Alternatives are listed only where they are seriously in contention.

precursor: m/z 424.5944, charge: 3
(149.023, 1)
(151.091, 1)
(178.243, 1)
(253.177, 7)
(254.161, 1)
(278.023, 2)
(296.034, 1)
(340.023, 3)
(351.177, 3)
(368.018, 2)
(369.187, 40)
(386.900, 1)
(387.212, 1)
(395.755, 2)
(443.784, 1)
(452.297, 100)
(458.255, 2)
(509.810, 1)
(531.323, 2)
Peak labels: 452.297 is y7^2 | 509.810 is y8^2 +D | 254.161 is b2 +RP | 369.187 is b3 +D | 443.784 is y7-NH3^2 | 351.177 is b3-H2O
Interpretation: RPDKRFRLAL [weak, 60%]
Neutral mass: 1270.761 Da

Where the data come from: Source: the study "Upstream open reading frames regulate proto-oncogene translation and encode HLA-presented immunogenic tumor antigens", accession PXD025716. Sample origin: Homo sapiens. Sample details: material: CD34-enriched hematopoietic progenitor cells from mobilized blood; clinical group: benign (no hematological malignancy); extract: HLA class I peptides (W6/32 immunoaffinity); method: nano-LC-MS/MS, Orbitrap Fusion Lumos, CID, positive. No enzymatic digestion preceded the measurement of these peptides. Spectra were acquired by CID fragmentation.